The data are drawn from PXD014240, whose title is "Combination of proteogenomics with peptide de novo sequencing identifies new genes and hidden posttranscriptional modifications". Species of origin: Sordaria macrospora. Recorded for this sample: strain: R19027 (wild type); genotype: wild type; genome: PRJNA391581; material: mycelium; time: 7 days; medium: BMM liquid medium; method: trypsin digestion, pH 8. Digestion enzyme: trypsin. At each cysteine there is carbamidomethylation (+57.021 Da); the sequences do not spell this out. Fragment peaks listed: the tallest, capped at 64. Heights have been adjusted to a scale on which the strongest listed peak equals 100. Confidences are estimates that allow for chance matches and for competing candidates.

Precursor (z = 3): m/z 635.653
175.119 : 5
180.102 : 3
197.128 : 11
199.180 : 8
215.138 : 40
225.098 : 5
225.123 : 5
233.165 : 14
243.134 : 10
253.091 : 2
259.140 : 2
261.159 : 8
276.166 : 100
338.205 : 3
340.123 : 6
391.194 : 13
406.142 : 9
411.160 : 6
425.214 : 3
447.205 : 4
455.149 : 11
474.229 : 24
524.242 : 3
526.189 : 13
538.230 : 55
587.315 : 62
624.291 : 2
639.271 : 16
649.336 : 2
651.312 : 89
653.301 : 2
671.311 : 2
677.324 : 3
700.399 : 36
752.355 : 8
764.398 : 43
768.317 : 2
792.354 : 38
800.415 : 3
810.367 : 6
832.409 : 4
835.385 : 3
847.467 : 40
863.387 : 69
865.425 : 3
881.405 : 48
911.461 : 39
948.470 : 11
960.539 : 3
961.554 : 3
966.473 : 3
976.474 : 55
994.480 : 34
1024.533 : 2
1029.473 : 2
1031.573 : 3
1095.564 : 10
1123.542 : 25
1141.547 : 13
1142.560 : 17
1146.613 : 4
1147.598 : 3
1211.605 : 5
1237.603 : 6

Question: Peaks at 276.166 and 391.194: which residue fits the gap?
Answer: Measured gap 115.028 versus residue mass 115.027: a match to aspartate (D).

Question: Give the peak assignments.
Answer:
276.166	y_2
651.312	y_5
863.387	b_8-H2O
587.315	y_5-CH4SO
976.474	b_9-H2O
538.230	y_4
881.405	b_8
764.398	y_6
215.138	a_2
847.467	y_7-CH4SO
911.461	y_7
792.354	b_7-H2O
700.399	y_6-CH4SO
994.480	b_9
1123.542	b_10-H2O
474.229	y_4-CH4SO
1142.560	b_10 13C
233.165	int(IF-CO)
391.194	y_3
1141.547	b_10
455.149	int(DSHD)
243.134	b_2
261.159	int(IF)
340.123	int(DSH)
810.367	b_7
411.160	int(SHDA)
225.098	int(SH)
225.123	b_2-H2O
175.119	y_1
1146.613	y_10-CH4SO
677.324	b_6-H2O
338.205	b_3-H2O
1024.533	y_8
259.140	y_2-NH3
253.091	int(HD)

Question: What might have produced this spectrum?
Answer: ELIDSHDAIFLLM[Oxidation]DTR
Confidence: confident, 99%

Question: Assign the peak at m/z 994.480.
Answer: Assignment for m/z 994.480: b_9, i.e. the first 9 residues (ELIDSHDAI), charge 1+.

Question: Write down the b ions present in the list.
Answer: b2, b7, b8, b9 and b10.